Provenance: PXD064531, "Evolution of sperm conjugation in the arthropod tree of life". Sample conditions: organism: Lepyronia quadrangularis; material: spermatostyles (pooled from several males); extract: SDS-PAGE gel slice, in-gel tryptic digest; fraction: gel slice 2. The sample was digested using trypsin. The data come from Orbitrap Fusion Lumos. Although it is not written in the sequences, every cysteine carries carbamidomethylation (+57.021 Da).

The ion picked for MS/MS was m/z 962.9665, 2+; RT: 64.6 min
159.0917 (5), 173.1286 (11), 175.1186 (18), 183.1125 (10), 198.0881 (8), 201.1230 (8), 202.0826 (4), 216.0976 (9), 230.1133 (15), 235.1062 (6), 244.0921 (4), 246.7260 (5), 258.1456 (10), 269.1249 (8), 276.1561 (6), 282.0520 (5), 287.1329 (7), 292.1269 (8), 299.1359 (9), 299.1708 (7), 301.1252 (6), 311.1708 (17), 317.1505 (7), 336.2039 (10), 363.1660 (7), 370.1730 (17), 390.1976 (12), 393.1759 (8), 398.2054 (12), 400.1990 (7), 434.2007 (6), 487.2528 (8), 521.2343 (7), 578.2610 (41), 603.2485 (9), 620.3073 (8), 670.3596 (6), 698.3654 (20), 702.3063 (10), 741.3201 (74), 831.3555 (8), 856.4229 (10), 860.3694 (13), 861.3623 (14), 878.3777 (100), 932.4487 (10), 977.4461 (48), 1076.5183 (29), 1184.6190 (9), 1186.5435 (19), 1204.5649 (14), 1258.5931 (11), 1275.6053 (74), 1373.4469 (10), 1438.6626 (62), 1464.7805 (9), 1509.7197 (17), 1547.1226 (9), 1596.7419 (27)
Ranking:
1. VTQSAYAQVVHFGM(ox)NEK	secure
Modifications: oxidation on M14
Theoretical neutral mass: 1923.9149 Da
Precursor error: +1.8 ppm
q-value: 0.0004
From protein: AAA+ ATPase domain-containing protein (g.14265, A0A1B6FTN4)
Location: 359-375
Neutral mass: 1923.918 Da
Residues whose order the peaks leave open: V1-T2, F12-M14, E16-K17
Assignments:
| m/z | ion |
|---|---|
| 878.3777 | y(7) |
| 1275.6053 | y(11) |
| 741.3201 | y(6) |
| 1438.6626 | y(12) |
| 977.4461 | y(8) |
| 1076.5183 | y(9) |
| 1596.7419 | y(14) |
| 1509.7197 | y(13) |
| 311.1708 | b(3)-H2O |
| 230.1133 | int TQ |
| 1204.5649 | y(10) |
| 861.3623 | y(7)-NH3 |
| 860.3694 | y(7)-H2O |
| 398.2054 | b(4)-H2O |
| 390.1976 | y(3) |
| 1258.5931 | y(11)-NH3 |
| 173.1286 | a(2) |
| 258.1456 | y(2)-H2O |
| 336.2039 | int VVH |
| 183.1125 | b(2)-H2O |
| 1184.6190 | b(11) |
| 216.0976 | int QS |
| 487.2528 | b(5) |
| 201.1230 | b(2) |
| 198.0881 | int QS-H2O |
| 269.1249 | int QSA-H2O |
| 393.1759 | int SAYA |
| 287.1329 | int QSA |
| 299.1708 | int AQV |
| 363.1660 | int YAQ |
| 434.2007 | int AYAQ |
| 235.1062 | int AY |
| 276.1561 | y(2) |
| 244.0921 | int NE |